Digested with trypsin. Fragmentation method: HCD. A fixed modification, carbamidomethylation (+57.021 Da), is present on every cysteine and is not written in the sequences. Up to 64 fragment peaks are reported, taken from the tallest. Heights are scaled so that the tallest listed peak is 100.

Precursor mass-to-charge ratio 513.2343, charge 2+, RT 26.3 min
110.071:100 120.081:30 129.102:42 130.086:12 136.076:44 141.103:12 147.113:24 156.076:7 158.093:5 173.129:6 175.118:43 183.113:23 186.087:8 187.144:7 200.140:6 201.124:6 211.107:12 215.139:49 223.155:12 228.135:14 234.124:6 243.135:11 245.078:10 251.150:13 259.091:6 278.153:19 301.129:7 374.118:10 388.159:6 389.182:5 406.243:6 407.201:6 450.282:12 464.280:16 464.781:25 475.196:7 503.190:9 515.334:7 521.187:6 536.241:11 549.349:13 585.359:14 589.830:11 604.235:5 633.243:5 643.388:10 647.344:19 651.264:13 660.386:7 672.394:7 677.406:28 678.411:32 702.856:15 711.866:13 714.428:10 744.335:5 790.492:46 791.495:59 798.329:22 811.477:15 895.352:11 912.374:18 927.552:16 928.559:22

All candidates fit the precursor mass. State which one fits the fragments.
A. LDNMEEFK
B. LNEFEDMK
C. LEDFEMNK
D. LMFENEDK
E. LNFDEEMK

LNFDEEMK, option E. How many b and y ions does each candidate match? 2 for A, 5 for B, 3 for C, 2 for D and 8 for E.

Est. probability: 99%
Identified fragments: 147.113 y1, 278.153 y2, 407.201 y3, 536.241 y4, 651.264 y5, 798.329 y6, 912.374 y7, 228.135 b2, 129.102 y1-H2O, 130.086 y1-NH3, 389.182 y3-H2O, 633.243 y5-H2O, 895.352 y7-NH3, 211.107 b2-NH3, 200.140 a2, 120.081 imm(F)